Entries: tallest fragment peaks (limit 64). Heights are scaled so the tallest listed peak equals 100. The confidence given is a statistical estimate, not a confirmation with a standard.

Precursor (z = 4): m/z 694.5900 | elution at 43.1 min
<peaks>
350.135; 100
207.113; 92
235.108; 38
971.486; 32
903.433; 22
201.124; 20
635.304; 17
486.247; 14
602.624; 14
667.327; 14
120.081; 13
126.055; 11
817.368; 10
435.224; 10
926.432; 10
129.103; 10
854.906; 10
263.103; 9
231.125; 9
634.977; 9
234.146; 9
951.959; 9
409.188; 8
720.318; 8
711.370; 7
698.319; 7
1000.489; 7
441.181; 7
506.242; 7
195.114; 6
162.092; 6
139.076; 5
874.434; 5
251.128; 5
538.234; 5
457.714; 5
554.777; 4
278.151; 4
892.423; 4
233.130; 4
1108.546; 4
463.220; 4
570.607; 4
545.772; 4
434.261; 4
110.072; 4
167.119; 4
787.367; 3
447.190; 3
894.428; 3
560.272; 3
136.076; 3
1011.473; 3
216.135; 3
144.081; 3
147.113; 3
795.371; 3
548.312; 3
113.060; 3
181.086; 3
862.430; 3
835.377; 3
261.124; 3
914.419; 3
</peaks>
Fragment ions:
ion	m/z
y1	147.11
y2	234.15
y4	434.26
y6	711.37
y7	874.43
y8	971.49
y8++	486.25
y9	1108.55
y9++	554.78
y14++	854.91
y15++	903.43
y15+++	602.62
y16++	951.96
y16+++	634.98
y17++	1000.49
y17+++	667.33
y1-H2O	129.10
y2-H2O	216.14
y9-H2O++	545.77
y15-H2O++	894.43
internal SFD	350.14
internal YYN	441.18
internal SFDI	463.22
internal RSFD	506.24
internal PYYN	538.23
internal PPMDEK	698.32
imm. H	110.07
imm. F	120.08
imm. Y	136.08
Peptide matches:
  RRSFDIPPPPMDEKHPYYNSISK via the M+1 peak 0.85
  anything else 0.15
Formula: C125H188N34O36S | Monoisotopic mass: 2773.3646 Da | Matched intensity: 51% | Backbone bonds with an ion: 11 of 22 | Protein match: Phosphoglycerate mutase 2 (PGAM2, P15259) | Location: 116-138 | Organism: Homo sapiens | Observed mass: 2774.331 Da (M+1 peak) | Residues the ladder does not order: R1-I6, P10-K14, Y18-N19, S20-I21

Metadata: The sample was obtained from Homo sapiens. Ion dissociation was performed by HCD.